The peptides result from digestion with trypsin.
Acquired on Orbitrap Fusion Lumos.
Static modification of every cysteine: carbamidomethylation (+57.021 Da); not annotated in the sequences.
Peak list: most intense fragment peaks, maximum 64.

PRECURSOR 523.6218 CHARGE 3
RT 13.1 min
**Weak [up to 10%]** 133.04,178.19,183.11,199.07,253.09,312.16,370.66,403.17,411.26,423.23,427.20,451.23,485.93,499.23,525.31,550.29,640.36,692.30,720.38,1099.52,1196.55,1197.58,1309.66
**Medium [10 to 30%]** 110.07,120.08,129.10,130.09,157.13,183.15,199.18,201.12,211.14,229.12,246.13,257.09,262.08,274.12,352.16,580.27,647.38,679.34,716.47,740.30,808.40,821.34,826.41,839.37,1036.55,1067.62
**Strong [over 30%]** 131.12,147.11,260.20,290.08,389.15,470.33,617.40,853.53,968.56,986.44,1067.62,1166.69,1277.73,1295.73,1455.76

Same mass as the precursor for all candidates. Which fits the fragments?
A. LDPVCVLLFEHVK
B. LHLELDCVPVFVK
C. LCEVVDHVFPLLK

(C)
The counts of b and y ions that match are 3 for A, 2 for B and 16 for C.

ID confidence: 0.99
Explained peaks: y1 147.11; y2 260.20; y4 470.33; y5 617.40; y6 716.47; y7 853.53; y8 968.56; y9 1067.62; y10 1166.69; y11 1295.73; y12 1455.76; b2 274.12; b3 403.17; b7²⁺ 427.20; b9 1099.52; b11 1309.66; y1-H2O 129.10; y1-NH3 130.09; y9-H2O²⁺ 525.31; y11-H2O 1277.73; a2 246.13; internal-PL-CO 183.15; internal-EV-CO 201.12; internal-PL 211.14; internal-EV 229.12; internal-DH 253.09; internal-CE-CO 262.08; internal-CE 290.08; internal-VDH 352.16; internal-CEV 389.15; internal-VVDH 451.23; internal-DHVF 499.23; imm(H) 110.07; imm(F) 120.08; imm(C(cam)) 133.04